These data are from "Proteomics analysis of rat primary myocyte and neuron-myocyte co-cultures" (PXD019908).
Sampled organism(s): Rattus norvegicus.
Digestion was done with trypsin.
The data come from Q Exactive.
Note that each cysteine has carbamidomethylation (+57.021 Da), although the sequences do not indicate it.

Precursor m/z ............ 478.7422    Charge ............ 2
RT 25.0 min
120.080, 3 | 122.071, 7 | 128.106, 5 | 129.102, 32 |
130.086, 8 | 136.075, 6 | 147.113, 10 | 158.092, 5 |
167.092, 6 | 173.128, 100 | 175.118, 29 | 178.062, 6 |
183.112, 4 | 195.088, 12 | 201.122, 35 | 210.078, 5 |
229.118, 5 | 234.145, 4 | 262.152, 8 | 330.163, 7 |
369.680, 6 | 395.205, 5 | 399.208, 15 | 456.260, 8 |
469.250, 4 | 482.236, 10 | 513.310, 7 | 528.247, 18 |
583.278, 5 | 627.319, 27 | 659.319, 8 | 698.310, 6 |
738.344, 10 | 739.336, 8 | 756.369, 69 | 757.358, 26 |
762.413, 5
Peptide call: TVEVEHSR
Probability: 0.99
Modified residues: none | Error: -2.6 ppm | Backbone bonds with an ion: 6 of 7 | Source protein: Golgin A3 (Golga3, D3ZLD5) | Location: 892-899 | Organism: Rattus norvegicus | Observed mass: 955.470 Da | Order not shown by the fragments: T1-V2
Peak annotations: 158.092 -> y1-NH3 | 173.128 -> a2 | 175.118 -> y1 | 183.112 -> b2-H2O | 201.122 -> b2 | 229.118 -> internal VE | 262.152 -> y2 | 330.163 -> b3 | 369.680 -> y6-H2O++ | 399.208 -> y3 | 528.247 -> y4 | 627.319 -> y5 | 738.344 -> y6-H2O | 739.336 -> y6-NH3 | 756.369 -> y6